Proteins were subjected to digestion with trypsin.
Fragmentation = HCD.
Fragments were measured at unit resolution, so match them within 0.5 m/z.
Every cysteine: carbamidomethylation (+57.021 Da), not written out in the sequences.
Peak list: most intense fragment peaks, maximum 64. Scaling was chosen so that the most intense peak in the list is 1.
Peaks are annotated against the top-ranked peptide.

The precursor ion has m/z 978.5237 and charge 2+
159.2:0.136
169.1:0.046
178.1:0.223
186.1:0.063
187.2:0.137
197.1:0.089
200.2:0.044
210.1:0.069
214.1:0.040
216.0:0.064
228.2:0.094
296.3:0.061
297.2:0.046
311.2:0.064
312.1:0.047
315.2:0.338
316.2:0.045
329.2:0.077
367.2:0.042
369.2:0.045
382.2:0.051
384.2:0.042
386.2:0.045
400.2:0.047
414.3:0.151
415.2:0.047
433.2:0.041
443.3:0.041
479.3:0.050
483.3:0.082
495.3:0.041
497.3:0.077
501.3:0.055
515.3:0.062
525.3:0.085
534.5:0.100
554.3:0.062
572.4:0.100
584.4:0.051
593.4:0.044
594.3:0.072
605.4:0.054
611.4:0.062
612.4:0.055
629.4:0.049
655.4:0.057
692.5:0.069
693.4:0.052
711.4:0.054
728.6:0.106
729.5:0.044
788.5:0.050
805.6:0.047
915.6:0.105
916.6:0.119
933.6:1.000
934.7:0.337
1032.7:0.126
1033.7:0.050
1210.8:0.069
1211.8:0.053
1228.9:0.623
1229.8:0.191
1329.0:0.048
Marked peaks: 534.5 -> y5 | 605.4 -> y6 | 692.5 -> y7 | 933.6 -> y10 | 1032.7 -> y11 | 1228.9 -> y13 | 187.2 -> b2 | 315.2 -> b3 | 414.3 -> b4 | 515.3 -> b5 | 629.4 -> b6 | 728.6 -> b7 | 915.6 -> y10-H2O | 916.6 -> y10-NH3 | 1210.8 -> y13-H2O | 611.4 -> b6-H2O | 711.4 -> b7-NH3 | 159.2 -> a2 | 415.2 -> b4 isotope | 729.5 -> b7 isotope | 934.7 -> y10 isotope | 1033.7 -> y11 isotope | 1229.8 -> y13 isotope
Possible sequences:
- SVQVTNVPVVPGSSATATNK	confident
Modified residues: none
Chemical formula: C83H142N24O30
Precursor error: +0.2 ppm
Intensity explained: 62%
Bonds covered: 11 of 19
Peptide ends: one end was not made by the enzyme